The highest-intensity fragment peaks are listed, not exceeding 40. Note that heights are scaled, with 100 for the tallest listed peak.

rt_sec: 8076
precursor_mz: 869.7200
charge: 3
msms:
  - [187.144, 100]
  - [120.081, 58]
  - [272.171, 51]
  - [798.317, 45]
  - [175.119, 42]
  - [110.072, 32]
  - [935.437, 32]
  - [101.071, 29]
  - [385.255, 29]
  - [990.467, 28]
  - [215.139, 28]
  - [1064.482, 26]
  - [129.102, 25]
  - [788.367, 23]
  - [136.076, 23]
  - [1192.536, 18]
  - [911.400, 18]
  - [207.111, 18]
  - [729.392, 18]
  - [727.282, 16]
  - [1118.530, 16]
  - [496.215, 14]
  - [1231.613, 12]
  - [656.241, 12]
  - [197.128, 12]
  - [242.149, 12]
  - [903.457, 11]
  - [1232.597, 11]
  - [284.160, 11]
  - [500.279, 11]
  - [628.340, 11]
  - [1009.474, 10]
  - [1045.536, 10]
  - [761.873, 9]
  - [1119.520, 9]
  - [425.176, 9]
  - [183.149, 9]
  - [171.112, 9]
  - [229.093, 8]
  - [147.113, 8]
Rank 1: ASEHAC[+57.0215]AALQNNFQEFC[+57.0215]QDLPR with an M+1 precursor (prob. 45%); alternatively ASEHAC[+57.0215]AALQN[+0.9840]NFQEFC[+57.0215]QDLPR (prob. 20%); alternatively ASEHAC[+57.0215]AALQNN[+0.9840]FQEFC[+57.0215]QDLPR (prob. 15%); alternatively ASEHAC[+57.0215]AALQ[+0.9840]NNFQEFC[+57.0215]QDLPR (prob. 10%)
Protein: Envoplakin (EVPL, Q92817) | Position in protein: 698-719 | Observed mass: 2606.138 Da (M+1 peak)
Peaks accounted for under the best match:
immonium Q 101.071
immonium H 110.072
immonium F 120.081
y1 175.119
NN internal 229.093
LQ internal 242.149
y2 272.171
y3 385.255
b4 425.176
b5 496.215
y4 500.279
y5 628.340
b6 656.241
b7 727.282
y6 788.367
b8 798.317
b9 911.400
y7 935.437
y8 1064.482
y9 1192.536

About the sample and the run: Taxonomy: Homo sapiens. Breast tumor biopsy proteomes were interpreted against reference proteome profiles of primary mammary fibroblasts (quiescent, TGFβ- or IL-1β-treated) and of a breast carcinoma cell line. This dataset holds the reference profile of untreated ZR-75-1 breast cancer cells, cytoplasmic fraction, analysed by label-free shotgun proteomics. Conditions of this sample: strain: ZR-75-1; material: cultured breast cancer cells; health: breast carcinoma cell line; method: label-free LC-MS/MS, Q Exactive. Proteolysis: trypsin. These are HCD spectra.